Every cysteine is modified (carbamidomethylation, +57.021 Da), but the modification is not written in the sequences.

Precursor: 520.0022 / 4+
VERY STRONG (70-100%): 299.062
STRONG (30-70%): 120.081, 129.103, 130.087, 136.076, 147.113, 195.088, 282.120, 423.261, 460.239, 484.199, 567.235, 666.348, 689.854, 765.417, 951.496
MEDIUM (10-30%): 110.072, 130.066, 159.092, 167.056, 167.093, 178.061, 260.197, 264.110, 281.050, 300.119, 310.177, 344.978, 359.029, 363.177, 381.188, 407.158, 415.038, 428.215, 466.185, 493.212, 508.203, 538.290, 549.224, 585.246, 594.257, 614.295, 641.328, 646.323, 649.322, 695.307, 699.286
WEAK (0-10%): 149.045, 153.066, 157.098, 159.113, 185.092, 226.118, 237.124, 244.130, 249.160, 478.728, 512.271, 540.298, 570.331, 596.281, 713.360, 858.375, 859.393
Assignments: [(110.072, "H immonium"), (129.103, "y1-H2O"), (130.087, "y1-NH3"), (136.076, "Y immonium"), (147.113, "y1"), (157.098, "PS-CO internal"), (159.092, "W immonium"), (185.092, "PS internal"), (244.130, "DK internal"), (260.197, "y2"), (300.119, "PSD internal"), (407.158, "QDY internal"), (423.261, "y3"), (428.215, "PSDK internal"), (460.239, "y11+++"), (466.185, "b4-H2O"), (484.199, "b4"), (538.290, "y4"), (540.298, "y8++"), (567.235, "b5-H2O"), (585.246, "b5"), (614.295, "PSDKW internal"), (641.328, "y10++"), (649.322, "y5-NH3"), (666.348, "y5"), (689.854, "y11++"), (699.286, "b6"), (713.360, "PSDKWV internal"), (765.417, "y6"), (951.496, "y7")]
Putative peptide: HSVCTNPSDKWVQDYIK
Conf.: 99%
Calculated mass: 2075.9735 Da
Backbone bonds with an ion: 12 of 16
Protein match: C-C motif chemokine 14 (CCL14, Q16627)
Residues: 72-88
Organism: Homo sapiens
Precursor neutral mass: 2075.980 Da
Stretches of unproven order: H1-C4, S8-D9

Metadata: organism=Homo sapiens. Fragmentation: HCD.